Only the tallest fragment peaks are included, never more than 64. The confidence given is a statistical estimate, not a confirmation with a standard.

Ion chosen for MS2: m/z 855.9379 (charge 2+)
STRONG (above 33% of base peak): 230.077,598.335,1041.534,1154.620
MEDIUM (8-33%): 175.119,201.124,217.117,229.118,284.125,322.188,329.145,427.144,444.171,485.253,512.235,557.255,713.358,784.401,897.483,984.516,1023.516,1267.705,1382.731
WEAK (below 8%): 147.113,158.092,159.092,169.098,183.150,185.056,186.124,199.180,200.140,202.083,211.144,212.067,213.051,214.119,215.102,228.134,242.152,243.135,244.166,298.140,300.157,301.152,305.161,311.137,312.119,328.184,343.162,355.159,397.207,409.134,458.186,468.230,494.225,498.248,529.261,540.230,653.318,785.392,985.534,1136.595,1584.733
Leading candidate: DNVDLLGSLADLYFR
Match probability: 99%
Other possibilities: none in contention
Mods: none | Calculated monoisotopic mass: 1709.8625 Da | Error: -0.7 ppm | Cleavages seen: 13 of 14 | Source protein: Anaphase-promoting complex subunit 7 (ANAPC7, Q9UJX3) | Protein positions: 235-249 | Protein's organism: Homo sapiens | Measured neutral mass: 1709.861 Da
Assignments:
| m/z | ion |
|---|---|
| 158.092 | y1-NH3 |
| 175.119 | y1 |
| 186.124 | int(NV-CO) |
| 201.124 | int(SL) |
| 202.083 | a2 |
| 212.067 | b2-H2O |
| 213.051 | b2-NH3 |
| 214.119 | int(NV) |
| 215.102 | int(VD) |
| 229.118 | int(DL) |
| 230.077 | b2 |
| 300.157 | int(LAD) |
| 301.152 | a3 |
| 305.161 | y2-NH3 |
| 311.137 | b3-H2O |
| 312.119 | b3-NH3 |
| 322.188 | y2 |
| 328.184 | int(VDL) |
| 329.145 | b3 |
| 427.144 | b4-NH3 |
| 444.171 | b4 |
| 485.253 | y3 |
| 529.261 | a5 |
| 540.230 | b5-NH3 |
| 557.255 | b5 |
| 598.335 | y4 |
| 653.318 | b6-NH3 |
| 713.358 | y5 |
| 784.401 | y6 |
| 897.483 | y7 |
| 984.516 | y8 |
| 1023.516 | y9-H2O |
| 1041.534 | y9 |
| 1154.620 | y10 |
| 1267.705 | y11 |
| 1382.731 | y12 |

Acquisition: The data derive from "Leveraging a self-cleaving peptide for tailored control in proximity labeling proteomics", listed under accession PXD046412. The sample is from Homo sapiens. The sample: material: cells; extract: streptavidin pull-down of biotinylated proteins. The digest was prepared with trypsin. The mass spectrometer was Q Exactive HF. Processing: isotope clusters collapsed and converted to charge 1; other peaks left as measured.